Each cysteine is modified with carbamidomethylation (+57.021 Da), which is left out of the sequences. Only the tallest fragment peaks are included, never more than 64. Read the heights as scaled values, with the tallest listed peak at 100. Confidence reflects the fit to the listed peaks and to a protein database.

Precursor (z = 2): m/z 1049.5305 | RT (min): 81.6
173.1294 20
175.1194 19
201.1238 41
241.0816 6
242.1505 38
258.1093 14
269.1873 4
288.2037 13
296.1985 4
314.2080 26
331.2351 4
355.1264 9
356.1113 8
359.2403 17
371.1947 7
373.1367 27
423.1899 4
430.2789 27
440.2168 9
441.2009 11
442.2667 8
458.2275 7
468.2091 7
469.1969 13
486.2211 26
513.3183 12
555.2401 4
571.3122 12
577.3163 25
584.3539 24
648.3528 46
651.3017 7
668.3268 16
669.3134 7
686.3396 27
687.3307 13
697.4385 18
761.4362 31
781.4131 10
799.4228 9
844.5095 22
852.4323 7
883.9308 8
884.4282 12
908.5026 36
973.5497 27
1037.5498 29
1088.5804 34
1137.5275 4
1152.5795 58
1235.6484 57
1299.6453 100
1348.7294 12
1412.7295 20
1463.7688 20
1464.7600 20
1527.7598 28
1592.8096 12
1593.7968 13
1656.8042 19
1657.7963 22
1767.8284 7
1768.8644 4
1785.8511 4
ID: SLIQEDIFDEFLAM[Oxidation]AAIR
Estimated probability: 0.99
PTMs: oxidation on M14; Elemental formula: C94H148N22O30S; Calculated monoisotopic mass: 2097.0452 Da; Precursor mass error: +0.6 ppm; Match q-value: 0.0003; Precursor neutral mass: 2097.046 Da; Residues the ladder does not order: S1-L2
Marked peaks:
173.1294	a2
175.1194	y1
201.1238	b2
242.1505	internal IQ
258.1093	internal QE
288.2037	y2
296.1985	b3-H2O
314.2080	b3
355.1264	internal QED-H2O
359.2403	y3
371.1947	internal IQE
373.1367	internal QED
430.2789	y4
442.2667	b4
486.2211	internal IQED
513.3183	y5-CH4SO
571.3122	b5
577.3163	y5
584.3539	y6-CH4SO
648.3528	y6
668.3268	b6-H2O
669.3134	b6-NH3
686.3396	b6
697.4385	y7-CH4SO
761.4362	y7
781.4131	b7-H2O
799.4228	b7
844.5095	y8-CH4SO
883.9308	y15-H2O++
884.4282	y15-NH3++
908.5026	y8
973.5497	y9-CH4SO
1037.5498	y9
1088.5804	y10-CH4SO
1152.5795	y10
1235.6484	y11-CH4SO
1299.6453	y11
1348.7294	y12-CH4SO
1412.7295	y12
1527.7598	y13
1592.8096	y14-CH4SO
1656.8042	y14
1657.7963	y14 iso1
1767.8284	y15-NH3

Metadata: The protease here was trypsin. Mass spectrometer Q Exactive, fragmentation HCD.